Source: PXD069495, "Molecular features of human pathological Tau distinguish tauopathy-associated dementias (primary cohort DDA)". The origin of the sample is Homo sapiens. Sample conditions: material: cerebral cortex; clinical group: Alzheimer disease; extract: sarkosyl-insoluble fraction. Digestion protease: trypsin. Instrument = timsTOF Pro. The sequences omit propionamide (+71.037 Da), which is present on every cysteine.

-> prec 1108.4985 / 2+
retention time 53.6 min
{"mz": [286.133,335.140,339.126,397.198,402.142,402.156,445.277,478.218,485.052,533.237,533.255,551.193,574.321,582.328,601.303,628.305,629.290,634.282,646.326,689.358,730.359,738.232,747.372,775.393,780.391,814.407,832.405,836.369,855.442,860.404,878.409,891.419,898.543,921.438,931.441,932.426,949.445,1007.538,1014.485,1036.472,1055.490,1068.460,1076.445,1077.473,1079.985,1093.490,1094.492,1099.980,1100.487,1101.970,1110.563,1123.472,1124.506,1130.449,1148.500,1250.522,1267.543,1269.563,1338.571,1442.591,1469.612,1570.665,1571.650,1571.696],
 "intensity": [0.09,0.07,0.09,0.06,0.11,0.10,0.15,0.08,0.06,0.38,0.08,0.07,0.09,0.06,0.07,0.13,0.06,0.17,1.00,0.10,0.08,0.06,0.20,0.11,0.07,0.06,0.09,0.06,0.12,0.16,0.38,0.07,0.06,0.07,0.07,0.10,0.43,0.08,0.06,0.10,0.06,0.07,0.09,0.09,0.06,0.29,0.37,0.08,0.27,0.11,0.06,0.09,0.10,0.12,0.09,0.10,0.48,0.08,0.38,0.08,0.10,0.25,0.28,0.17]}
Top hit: GM[+15.9949]SQLITMACGSCSNENALK [99%]
Modifications: oxidation on M2
Calculated monoisotopic mass: 2214.9741 Da
Mass error: +3.7 ppm
Backbone bonds with an ion: 12 of 19
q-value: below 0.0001
From protein: 4-aminobutyrate aminotransferase, mitochondrial (ABAT, P80404)
Species: Homo sapiens
Precursor neutral mass: 2214.982 Da
Peaks accounted for: 445.277: y4 | 574.321: y5 | 775.393: y7 | 1036.472: y9 | 1093.490: y10 | 634.282: y11(2+) | 1338.571: y12 | 1469.612: y13 | 1570.665: y14 | 1079.985: y19(2+) | 533.237: b5 | 646.326: b6 | 747.372: b7 | 878.409: b8 | 949.445: b9 | 1267.543: b12 | 402.142: b4-18 | 582.328: b6-64 | 628.305: b6-18 | 629.290: b6-17 | 814.407: b8-64 | 860.404: b8-18 | 931.441: b9-18 | 932.426: b9-17 | 1250.522: b12-17 | 1099.980: parent-17(2+) | 1094.492: y10 M+1